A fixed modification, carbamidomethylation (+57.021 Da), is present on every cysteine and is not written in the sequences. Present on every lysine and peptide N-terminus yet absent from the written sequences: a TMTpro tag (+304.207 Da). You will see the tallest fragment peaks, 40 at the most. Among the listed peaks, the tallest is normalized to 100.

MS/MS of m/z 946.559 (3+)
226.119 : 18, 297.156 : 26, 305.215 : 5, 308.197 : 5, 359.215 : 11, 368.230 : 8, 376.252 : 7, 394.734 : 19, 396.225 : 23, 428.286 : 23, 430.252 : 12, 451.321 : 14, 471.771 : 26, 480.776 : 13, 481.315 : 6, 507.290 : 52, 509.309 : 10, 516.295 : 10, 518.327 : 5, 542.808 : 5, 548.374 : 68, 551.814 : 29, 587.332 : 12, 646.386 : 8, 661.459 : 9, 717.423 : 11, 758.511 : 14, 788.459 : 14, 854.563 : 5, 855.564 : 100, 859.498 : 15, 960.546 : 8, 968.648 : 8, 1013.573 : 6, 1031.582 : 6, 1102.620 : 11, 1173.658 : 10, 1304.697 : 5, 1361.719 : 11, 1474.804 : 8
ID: AAAQAAATAAAMGIPQAVLPPLPK
Assignment confidence: high
Not ruled out: none close
Intensity explained: 68%; Backbone bonds with an ion: 19 of 23; Precursor neutral mass: 2836.655 Da; Stretches of unproven order: P15-V18
Peak identities: 226.119 = internal PQ; 297.156 = internal PQA; 305.215 = intact tag; 308.197 = internal LPP; 376.252 = b(1); 396.225 = internal GIPQ; 428.286 = y(5)++; 451.321 = y(1); 509.309 = internal PQAVL; 518.327 = b(3); 548.374 = y(2); 646.386 = b(4); 661.459 = y(3); 717.423 = b(5); 758.511 = y(4); 788.459 = b(6); 855.564 = y(5); 859.498 = b(7); 960.546 = b(8); 968.648 = y(6); 1013.573 = b(9)-H2O; 1031.582 = b(9); 1102.620 = b(10); 1173.658 = b(11); 1304.697 = b(12); 1361.719 = b(13); 1474.804 = b(14)

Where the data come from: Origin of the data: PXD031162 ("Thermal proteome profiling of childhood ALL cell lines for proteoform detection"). Organism of origin: Homo sapiens. Sample conditions: material: cells; health: childhood B cell precursor acute lymphoblastic leukemia; extract: soluble protein after heat treatment; fraction: 56. Proteins were subjected to digestion with trypsin. Instrument: Q Exactive HF, HCD.